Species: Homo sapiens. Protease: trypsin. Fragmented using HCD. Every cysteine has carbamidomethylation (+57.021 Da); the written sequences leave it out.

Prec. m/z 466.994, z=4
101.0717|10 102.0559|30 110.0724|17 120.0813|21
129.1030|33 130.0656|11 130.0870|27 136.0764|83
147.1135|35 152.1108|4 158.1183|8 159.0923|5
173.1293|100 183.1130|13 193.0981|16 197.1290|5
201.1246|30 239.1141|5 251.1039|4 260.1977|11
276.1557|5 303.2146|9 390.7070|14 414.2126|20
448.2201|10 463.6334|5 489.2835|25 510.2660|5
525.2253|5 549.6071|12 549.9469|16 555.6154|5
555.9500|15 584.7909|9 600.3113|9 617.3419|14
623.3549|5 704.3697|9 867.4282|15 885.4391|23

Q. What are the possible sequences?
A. SLEELRLEDYQAN(+0.98)RK
ID confidence: secure
Not ruled out: n/a

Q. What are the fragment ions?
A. immonium Q 101.0717, immonium E 102.0559, y1-H2O 129.1030, y1-NH3 130.0870, immonium Y 136.0764, y1 147.1135, y2++ 152.1108, a2 173.1293, b2-H2O 183.1130, b2 201.1246, y2 303.2146, y6++ 390.7070, y7++ 448.2201, y4 489.2835, y13+++ 555.6154, y5-NH3 600.3113, y5 617.3419

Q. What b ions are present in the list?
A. b2.